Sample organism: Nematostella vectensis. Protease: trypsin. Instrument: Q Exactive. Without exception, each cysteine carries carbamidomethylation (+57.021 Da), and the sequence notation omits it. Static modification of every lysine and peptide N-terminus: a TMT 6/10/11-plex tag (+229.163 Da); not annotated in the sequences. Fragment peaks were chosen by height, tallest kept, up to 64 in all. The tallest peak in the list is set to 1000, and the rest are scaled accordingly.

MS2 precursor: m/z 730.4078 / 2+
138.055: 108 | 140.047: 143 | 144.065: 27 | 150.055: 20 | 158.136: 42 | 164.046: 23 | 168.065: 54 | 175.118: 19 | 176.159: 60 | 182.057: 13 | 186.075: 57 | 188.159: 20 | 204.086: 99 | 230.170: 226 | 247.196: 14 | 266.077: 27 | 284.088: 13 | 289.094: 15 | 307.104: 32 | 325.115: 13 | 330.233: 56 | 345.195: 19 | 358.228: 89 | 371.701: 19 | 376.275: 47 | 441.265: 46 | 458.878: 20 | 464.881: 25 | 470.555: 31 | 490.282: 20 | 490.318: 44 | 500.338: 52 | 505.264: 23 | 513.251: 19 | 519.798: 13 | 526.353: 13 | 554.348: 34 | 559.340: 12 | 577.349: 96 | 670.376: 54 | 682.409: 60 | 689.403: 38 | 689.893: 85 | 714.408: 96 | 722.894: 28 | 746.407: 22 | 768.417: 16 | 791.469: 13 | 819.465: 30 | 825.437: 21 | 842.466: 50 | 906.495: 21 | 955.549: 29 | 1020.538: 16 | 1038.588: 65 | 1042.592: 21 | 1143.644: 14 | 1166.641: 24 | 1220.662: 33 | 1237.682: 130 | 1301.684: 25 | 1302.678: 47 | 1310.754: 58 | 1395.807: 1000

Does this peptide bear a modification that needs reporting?
Yes, the peptide carries oxidation on M2.

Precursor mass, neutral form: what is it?
Evaluating 2 × (m/z − 1.00728) gives 1458.801 Da.

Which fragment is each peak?
cleaved tag (230.170), a1 (330.233), b1 (358.228), y1 (376.275), b2-CH4SO (441.265), y2 (490.318), b2 (505.264), b3-CH4SO (554.348), y3-H2O (559.340), y3 (577.349), b4-CH4SO (682.409), y4 (714.408), b4 (746.407), b5-CH4SO (819.465), y5-NH3 (825.437), y5 (842.466), b6-CH4SO (906.495), y6 (955.549), b7-CH4SO (1020.538), y7-CH4SO (1038.588)

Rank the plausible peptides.
QM[+15.9949]IQHSNK
Probability correct: 99%
Other contenders: none in contention

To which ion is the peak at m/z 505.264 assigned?
m/z 505.264, ion b2, the first 2 residues (QM), charge 1+.